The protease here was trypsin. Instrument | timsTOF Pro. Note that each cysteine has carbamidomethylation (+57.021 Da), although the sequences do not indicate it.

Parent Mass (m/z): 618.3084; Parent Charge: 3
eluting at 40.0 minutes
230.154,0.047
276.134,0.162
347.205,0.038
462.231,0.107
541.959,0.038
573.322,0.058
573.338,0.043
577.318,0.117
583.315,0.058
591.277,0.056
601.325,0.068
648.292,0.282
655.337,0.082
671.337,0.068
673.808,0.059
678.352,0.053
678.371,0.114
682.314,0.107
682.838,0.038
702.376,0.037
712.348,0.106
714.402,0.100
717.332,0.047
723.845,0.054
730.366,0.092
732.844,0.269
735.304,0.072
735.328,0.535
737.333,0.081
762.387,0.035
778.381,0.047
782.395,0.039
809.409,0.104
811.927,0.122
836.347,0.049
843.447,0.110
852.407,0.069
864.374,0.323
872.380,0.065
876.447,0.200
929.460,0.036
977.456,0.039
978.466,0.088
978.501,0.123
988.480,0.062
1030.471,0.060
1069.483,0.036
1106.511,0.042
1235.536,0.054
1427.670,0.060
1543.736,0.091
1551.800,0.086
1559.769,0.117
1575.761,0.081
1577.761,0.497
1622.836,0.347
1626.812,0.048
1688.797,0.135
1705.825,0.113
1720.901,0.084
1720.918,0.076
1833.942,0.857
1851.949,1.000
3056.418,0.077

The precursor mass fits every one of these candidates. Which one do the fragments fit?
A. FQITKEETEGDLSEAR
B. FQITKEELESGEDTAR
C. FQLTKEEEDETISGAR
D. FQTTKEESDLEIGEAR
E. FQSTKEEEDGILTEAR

Candidate B. Matched ions (b and y): 10 for A, 15 for B, 9 for C, 3 for D and 3 for E.

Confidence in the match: very high, 99%
Peak labels:
y(3) +TAR	347.21
y(4) +D	462.23
y(5) +E	591.28
y(6) +G	648.29
y(7) +S	735.33
y(8) +E	864.37
y(9) +L	977.46
y(10) +E	1106.51
y(11) +E	1235.54
y(12)^2+ +K	682.31
y(13)^2+ +T	732.84
y(14) +I	1577.76
y(15) +Q	1705.83
b(2) +FQ	276.13
b(7)	876.45
y(12)-NH3^2+	673.81
y(13)-H2O^2+	723.85
y(14)-H2O	1559.77
y(15)-NH3	1688.80
b(5)-NH3	601.33
b(6)-NH3	730.37